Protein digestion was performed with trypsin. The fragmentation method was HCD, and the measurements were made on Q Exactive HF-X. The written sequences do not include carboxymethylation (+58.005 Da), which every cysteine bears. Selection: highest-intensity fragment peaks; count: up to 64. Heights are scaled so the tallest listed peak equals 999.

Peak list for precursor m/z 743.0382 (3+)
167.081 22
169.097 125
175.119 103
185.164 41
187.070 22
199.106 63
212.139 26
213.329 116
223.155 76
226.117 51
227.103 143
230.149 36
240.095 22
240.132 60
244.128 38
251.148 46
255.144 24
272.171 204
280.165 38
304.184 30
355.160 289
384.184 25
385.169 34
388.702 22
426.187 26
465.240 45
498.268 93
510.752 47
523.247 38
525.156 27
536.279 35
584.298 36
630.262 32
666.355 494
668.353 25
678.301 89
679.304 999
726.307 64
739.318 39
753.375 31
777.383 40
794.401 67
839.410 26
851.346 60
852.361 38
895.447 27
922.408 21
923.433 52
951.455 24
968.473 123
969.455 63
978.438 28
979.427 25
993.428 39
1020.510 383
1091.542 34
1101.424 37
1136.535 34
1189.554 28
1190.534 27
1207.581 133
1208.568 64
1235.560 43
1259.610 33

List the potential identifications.
TKPQEPASEPAAPEQPAPEPR 0.99

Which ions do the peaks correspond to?
175.12  y1 +R
272.17  y2 +P
498.27  y4 +PE
666.36  y6 +PA
794.40  y7 +Q
1020.51  y9 +PE
510.75  y9^2
1091.54  y10 +A
230.15  b2 +TK
584.30  b5 +PQE
839.41  b8 +PAS
968.47  b9 +E
1207.58  b12 +PAA
255.14  y2-NH3
384.18  y3-NH3
777.38  y7-NH3
388.70  y7-H2O^2
212.14  b2-H2O
951.46  b9-NH3
969.46  b19-H2O^2
240.13  internal PAA
355.16  internal PQE
385.17  internal EPAS
523.25  internal PQEPA

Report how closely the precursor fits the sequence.
Error in ppm: +0.5 (calculated m/z 743.0378).

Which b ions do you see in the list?
b2, b5, b8, b9 and b12.

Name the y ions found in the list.
y1, y2, y4, y6, y7, y9 and y10.